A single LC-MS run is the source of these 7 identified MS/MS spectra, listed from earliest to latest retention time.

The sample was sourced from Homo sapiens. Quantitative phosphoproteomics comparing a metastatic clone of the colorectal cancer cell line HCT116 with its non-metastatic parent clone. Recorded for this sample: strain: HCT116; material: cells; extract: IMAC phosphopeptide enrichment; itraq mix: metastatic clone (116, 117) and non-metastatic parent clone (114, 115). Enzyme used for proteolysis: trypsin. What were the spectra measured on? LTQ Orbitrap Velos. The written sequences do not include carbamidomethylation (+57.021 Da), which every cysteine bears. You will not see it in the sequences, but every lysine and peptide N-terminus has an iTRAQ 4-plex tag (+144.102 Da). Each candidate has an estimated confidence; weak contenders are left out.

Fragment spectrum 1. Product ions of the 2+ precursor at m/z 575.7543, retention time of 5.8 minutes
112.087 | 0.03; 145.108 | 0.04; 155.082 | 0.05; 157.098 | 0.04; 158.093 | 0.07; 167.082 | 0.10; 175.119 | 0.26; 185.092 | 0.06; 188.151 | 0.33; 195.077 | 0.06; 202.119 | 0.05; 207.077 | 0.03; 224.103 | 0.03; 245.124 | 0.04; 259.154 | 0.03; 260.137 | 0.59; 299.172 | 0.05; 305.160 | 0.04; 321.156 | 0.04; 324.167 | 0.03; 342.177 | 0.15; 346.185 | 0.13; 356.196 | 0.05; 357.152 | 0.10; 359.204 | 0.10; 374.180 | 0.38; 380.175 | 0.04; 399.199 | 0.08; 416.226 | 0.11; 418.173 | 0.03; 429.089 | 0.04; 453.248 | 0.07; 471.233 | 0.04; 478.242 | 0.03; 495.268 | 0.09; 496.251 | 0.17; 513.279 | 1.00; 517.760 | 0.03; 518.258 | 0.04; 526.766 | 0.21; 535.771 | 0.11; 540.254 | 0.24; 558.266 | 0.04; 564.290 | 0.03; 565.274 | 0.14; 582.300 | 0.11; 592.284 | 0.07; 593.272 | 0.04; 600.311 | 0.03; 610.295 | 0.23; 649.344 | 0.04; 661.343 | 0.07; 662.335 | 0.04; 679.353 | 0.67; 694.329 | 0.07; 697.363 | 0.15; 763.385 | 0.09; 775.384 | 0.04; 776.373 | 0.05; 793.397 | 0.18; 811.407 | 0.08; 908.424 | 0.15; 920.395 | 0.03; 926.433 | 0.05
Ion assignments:
| m/z | ion |
|---|---|
| 513.279 | y5 |
| 679.353 | y7-98 |
| 260.137 | b1 |
| 374.180 | b2 |
| 175.119 | y1 |
| 540.254 | b4-98 |
| 526.766 | parent-98^2+ |
| 793.397 | y8-98 |
| 496.251 | y5-17 |
| 342.177 | y3-17 |
| 346.185 | a2 |
| 582.300 | y6-98 |
| 416.226 | y4 |
| 357.152 | b2-17 |
| 359.204 | y3 |
| 167.082 | int. PS-18 |
| 495.268 | y5-18 |
| 399.199 | y4-17 |
| 694.329 | b6-98 |
| 158.093 | y1-17 |
| 185.092 | int. PS |
| 155.082 | int. PG |
| 157.098 | int. PS-28 |
| 471.233 | b3 |
| 145.108 | whole tag |
| 245.124 | y2-17 |
| 112.087 | Imm-R-17 |
Likeliest peptide: DNPS[Phospho]PGPSR
Confidence: 99%
Other candidates: n/a

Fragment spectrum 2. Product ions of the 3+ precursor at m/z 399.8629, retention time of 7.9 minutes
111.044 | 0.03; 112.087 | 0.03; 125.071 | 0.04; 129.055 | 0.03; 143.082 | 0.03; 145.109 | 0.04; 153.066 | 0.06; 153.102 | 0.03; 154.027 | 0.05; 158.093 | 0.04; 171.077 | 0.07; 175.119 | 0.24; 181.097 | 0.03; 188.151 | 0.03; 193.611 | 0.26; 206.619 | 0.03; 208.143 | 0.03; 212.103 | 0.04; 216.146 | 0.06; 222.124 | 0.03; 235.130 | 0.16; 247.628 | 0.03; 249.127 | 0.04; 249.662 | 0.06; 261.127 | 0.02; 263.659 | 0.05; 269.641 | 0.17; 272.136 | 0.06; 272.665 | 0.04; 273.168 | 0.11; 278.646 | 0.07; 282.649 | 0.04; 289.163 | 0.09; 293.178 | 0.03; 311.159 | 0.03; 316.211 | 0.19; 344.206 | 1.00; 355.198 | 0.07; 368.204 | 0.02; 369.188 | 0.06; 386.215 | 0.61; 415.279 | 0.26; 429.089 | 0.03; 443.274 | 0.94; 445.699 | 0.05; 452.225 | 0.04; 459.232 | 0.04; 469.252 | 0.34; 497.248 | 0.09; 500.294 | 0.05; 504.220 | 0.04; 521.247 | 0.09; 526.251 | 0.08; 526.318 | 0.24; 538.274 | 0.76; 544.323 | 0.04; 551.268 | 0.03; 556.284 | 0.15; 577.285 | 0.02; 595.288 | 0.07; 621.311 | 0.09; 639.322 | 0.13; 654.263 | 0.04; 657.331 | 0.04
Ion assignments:
| m/z | ion |
|---|---|
| 344.206 | b3 |
| 443.274 | b4 |
| 386.215 | y3 |
| 469.252 | y4-98 |
| 415.279 | a4 |
| 193.611 | y3^2+ |
| 175.119 | y1 |
| 316.211 | a3 |
| 235.130 | y4-98^2+ |
| 556.284 | y5-98 |
| 273.168 | b2 |
| 289.163 | y2 |
| 278.646 | y5-98^2+ |
| 369.188 | y3-17 |
| 272.136 | y2-17 |
| 216.146 | b1 |
| 544.323 | b5 |
| 158.093 | y1-17 |
| 657.331 | y6-98 |
| 145.109 | whole tag |
| 654.263 | y5 |
| 212.103 | int. PN |
| 112.087 | Imm-R-17 |
| 188.151 | a1 |
| 368.204 | y3-18 |
Likeliest peptide: AGAVTST[Phospho]PNR
Confidence: 99%
Other candidates: n/a

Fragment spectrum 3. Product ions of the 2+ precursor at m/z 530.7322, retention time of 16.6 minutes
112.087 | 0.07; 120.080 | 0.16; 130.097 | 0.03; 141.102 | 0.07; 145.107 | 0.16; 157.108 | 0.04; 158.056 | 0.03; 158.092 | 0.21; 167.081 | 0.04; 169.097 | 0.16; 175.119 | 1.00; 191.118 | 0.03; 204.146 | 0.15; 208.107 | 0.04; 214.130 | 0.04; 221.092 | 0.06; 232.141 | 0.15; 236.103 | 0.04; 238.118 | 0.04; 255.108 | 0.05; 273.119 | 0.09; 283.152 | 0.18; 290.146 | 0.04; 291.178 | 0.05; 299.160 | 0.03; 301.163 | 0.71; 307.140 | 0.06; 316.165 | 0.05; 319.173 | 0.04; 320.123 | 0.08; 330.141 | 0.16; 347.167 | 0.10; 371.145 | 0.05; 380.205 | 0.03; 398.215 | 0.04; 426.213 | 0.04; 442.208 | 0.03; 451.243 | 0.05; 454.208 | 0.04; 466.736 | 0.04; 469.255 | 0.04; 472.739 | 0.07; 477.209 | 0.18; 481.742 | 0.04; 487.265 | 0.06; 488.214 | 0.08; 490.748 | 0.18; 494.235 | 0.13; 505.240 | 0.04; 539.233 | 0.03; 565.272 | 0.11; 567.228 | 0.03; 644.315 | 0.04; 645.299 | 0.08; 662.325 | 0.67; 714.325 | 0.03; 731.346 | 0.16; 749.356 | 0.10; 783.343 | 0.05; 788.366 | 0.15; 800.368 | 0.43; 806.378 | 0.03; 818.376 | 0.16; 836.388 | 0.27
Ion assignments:
| m/z | ion |
|---|---|
| 175.119 | y1 |
| 301.163 | b2-98 |
| 662.325 | y6 |
| 158.092 | y1-17 |
| 477.209 | y4-17 |
| 169.097 | int. PA |
| 145.107 | whole tag |
| 731.346 | y7-98 |
| 120.080 | Imm-F |
| 330.141 | y3-17 |
| 788.366 | b7-98 |
| 232.141 | b1 |
| 204.146 | a1 |
| 494.235 | y4 |
| 565.272 | y5 |
| 347.167 | y3 |
| 273.119 | y2-17 |
| 645.299 | y6-17 |
| 320.123 | int. FGD |
| 488.214 | int. PAFGD |
| 141.102 | int. PA-28 |
| 112.087 | Imm-R-17 |
| 316.165 | int. PAF |
| 371.145 | a2 |
| 398.215 | b3-98 |
| 644.315 | y6-18 |
| 481.742 | parent-98^2+ |
| 469.255 | b4-98 |
| 290.146 | y2 |
| 157.108 | y1-18 |
| 567.228 | b4 |
| 539.233 | a4 |
Likeliest peptide: SS[Phospho]PAFGDR
Confidence: 95%
Other candidates: n/a

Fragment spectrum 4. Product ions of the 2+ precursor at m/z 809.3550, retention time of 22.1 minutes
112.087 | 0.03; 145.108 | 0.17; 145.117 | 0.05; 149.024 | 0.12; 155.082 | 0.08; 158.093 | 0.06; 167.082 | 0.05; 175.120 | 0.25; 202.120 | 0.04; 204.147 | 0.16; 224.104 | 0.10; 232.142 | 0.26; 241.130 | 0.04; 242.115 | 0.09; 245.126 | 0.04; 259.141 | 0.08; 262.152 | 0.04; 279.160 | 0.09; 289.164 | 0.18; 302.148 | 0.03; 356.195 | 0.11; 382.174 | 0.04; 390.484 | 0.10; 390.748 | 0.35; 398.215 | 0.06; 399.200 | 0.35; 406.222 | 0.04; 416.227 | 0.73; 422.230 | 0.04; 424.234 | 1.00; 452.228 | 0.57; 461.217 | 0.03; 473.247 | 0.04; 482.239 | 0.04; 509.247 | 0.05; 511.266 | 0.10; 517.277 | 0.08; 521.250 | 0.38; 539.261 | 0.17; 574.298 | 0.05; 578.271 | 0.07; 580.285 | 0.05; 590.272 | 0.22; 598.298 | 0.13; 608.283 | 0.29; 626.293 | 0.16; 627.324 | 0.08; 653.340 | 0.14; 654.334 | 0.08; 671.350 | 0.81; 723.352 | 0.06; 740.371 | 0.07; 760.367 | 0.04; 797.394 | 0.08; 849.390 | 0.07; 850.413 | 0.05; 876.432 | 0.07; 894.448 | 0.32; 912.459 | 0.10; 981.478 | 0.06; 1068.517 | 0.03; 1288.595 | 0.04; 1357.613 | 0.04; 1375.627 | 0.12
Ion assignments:
| m/z | ion |
|---|---|
| 424.234 | a3 |
| 671.350 | y7 |
| 416.227 | y4 |
| 452.228 | b3 |
| 521.250 | b4-18 |
| 399.200 | y4-17 |
| 894.448 | y10-98 |
| 608.283 | b5-18 |
| 232.142 | b1 |
| 175.120 | y1 |
| 289.164 | b2 |
| 145.108 | whole tag |
| 539.261 | b4 |
| 204.147 | a1 |
| 626.293 | b5 |
| 653.340 | y7-18 |
| 598.298 | a5 |
| 224.104 | int. SPG-18 |
| 511.266 | a4 |
| 242.115 | int. SPG |
| 517.277 | y5 |
| 797.394 | y9-98 |
| 654.334 | y7-18 iso1 |
| 155.082 | int. PG |
| 849.390 | b8-98 |
| 740.371 | y8-98 |
| 158.093 | y1-17 |
| 723.352 | b6 |
| 981.478 | y11-98 |
| 398.215 | y4-18 |
| 574.298 | y6 |
| 245.126 | y2-17 |
| 262.152 | y2 |
| 1288.595 | y14-98 |
| 760.367 | parent-98^2+ |
| 112.087 | Imm-R-17 |
| 302.148 | y3-17 |
| 1068.517 | y12-98 |
Likeliest peptide: SGYSSPGS[Phospho]PGTPGSR
Confidence: 98%
Other candidates: n/a

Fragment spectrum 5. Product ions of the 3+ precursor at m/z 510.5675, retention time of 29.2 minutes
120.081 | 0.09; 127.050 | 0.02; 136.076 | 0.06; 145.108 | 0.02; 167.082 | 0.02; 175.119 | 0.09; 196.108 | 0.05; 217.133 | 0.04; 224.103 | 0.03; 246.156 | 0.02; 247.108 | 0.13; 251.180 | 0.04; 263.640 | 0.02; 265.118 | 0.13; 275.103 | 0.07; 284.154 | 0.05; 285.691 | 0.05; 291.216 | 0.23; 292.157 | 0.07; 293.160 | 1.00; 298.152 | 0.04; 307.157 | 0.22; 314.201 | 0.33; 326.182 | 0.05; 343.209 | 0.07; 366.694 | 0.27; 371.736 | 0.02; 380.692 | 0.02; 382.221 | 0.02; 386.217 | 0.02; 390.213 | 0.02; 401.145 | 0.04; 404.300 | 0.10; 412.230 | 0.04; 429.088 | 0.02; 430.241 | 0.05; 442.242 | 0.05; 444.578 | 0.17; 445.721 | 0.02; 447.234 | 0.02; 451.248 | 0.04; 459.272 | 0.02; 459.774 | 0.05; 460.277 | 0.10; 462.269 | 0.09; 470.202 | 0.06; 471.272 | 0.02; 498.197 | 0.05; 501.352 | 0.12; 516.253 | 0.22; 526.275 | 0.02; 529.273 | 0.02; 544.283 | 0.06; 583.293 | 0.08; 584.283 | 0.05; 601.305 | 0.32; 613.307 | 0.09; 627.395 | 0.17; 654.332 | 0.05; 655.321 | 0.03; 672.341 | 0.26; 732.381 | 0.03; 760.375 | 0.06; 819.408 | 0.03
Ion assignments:
| m/z | ion |
|---|---|
| 601.305 | y6 |
| 672.341 | y7 |
| 516.253 | b5-98 |
| 120.081 | Imm-F |
| 613.307 | b6-98 |
| 175.119 | y1 |
| 583.293 | y6-18 |
| 343.209 | y3 |
| 544.283 | y5 |
| 760.375 | b7-98 |
| 654.332 | y7-18 |
| 584.283 | y6-17 |
| 430.241 | y4 |
| 326.182 | y3-17 |
| 412.230 | y4-18 |
| 819.408 | y8 |
| 655.321 | y7-17 |
| 145.108 | whole tag |
| 526.275 | y5-18 |
| 263.640 | y5-18^2+ |
| 246.156 | b1 |
| 447.234 | b4 |
| 390.213 | b3 |
Likeliest peptide: TGSGS[Phospho]PFAGNSPAR
Confidence: 99%
Other candidates: n/a

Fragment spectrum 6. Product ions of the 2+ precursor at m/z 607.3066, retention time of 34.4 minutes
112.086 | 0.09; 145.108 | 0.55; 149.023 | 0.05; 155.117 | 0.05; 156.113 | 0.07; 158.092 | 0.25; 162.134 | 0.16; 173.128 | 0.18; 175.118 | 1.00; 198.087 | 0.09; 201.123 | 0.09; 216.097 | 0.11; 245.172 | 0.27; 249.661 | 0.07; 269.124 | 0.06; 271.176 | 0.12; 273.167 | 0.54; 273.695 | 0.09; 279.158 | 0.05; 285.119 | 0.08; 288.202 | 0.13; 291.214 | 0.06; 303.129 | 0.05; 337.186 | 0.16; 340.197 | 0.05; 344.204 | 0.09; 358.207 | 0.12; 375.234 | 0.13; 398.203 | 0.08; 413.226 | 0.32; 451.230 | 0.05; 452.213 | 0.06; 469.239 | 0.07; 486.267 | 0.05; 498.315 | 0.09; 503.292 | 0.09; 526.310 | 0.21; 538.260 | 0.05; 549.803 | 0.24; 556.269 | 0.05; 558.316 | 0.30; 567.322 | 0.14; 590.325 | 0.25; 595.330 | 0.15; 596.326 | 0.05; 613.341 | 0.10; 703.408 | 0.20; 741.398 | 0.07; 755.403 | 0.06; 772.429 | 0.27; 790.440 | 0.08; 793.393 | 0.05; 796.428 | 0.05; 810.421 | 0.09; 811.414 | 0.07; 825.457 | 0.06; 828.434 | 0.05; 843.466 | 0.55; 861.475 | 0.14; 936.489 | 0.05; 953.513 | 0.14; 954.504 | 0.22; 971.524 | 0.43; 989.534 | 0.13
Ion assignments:
| m/z | ion |
|---|---|
| 175.118 | y1 |
| 145.108 | whole tag |
| 843.466 | y8-98 |
| 273.167 | b1 |
| 413.226 | b3-98 |
| 558.316 | parent-98^2+ |
| 245.172 | a1 |
| 772.429 | y7-98 |
| 590.325 | y5 |
| 158.092 | y1-17 |
| 526.310 | b4-98 |
| 703.408 | y6 |
| 173.128 | int. LS-28 |
| 288.202 | y2 |
| 375.234 | y3 |
| 358.207 | y3-17 |
| 271.176 | y2-17 |
| 216.097 | int. SQ |
| 613.341 | b5-98 |
| 344.204 | b2 |
| 201.123 | int. LS |
| 503.292 | y4 |
| 112.086 | Imm-R-17 |
| 198.087 | int. SQ-18 |
| 285.119 | int. SQS-18 |
| 741.398 | b6-98 |
| 828.434 | b7-98 |
| 486.267 | y4-17 |
| 303.129 | int. SQS |
Likeliest peptide: QAS[Phospho]LSQSIR
Confidence: 99%
Other candidates: n/a

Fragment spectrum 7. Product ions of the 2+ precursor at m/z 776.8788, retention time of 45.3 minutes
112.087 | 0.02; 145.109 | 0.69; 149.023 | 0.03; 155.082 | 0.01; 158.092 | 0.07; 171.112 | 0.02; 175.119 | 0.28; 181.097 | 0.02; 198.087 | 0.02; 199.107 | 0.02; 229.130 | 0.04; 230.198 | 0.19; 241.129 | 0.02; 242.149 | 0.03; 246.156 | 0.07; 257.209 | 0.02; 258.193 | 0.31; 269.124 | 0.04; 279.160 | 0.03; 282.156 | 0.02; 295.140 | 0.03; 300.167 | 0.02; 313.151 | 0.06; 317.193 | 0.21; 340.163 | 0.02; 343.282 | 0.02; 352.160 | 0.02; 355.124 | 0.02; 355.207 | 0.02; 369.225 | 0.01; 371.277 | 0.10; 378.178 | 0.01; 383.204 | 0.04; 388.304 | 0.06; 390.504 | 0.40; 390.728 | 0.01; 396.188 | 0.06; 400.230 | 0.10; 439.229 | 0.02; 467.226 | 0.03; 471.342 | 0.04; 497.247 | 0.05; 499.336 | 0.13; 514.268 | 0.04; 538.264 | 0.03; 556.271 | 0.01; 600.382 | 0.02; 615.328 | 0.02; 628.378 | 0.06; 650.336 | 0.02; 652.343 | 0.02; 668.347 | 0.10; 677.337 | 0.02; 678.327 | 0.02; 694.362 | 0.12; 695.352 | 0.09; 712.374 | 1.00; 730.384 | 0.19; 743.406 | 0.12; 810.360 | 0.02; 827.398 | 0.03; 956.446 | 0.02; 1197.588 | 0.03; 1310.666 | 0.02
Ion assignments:
| m/z | ion |
|---|---|
| 712.374 | y7-98 |
| 145.109 | whole tag |
| 258.193 | b1 |
| 175.119 | y1 |
| 317.193 | y3 |
| 230.198 | a1 |
| 499.336 | b3 |
| 743.406 | b5 |
| 371.277 | b2 |
| 400.230 | y4-98 |
| 246.156 | y2 |
| 158.092 | y1-17 |
| 628.378 | b4 |
| 313.151 | int. PTN |
| 471.342 | a3 |
| 514.268 | y5-98 |
| 229.130 | y2-17 |
| 1197.588 | y11-98 |
| 295.140 | int. PTN-18 |
| 827.398 | y8-98 |
| 242.149 | int. LQ |
| 300.167 | y3-17 |
| 112.087 | Imm-R-17 |
| 956.446 | y9-98 |
| 199.107 | int. PT |
| 171.112 | int. PT-28 |
| 181.097 | int. PT-18 |
| 600.382 | a4 |
| 343.282 | a2 |
Likeliest peptide: ILQEDPTNT[Phospho]AAR
Confidence: 98%
Other candidates: n/a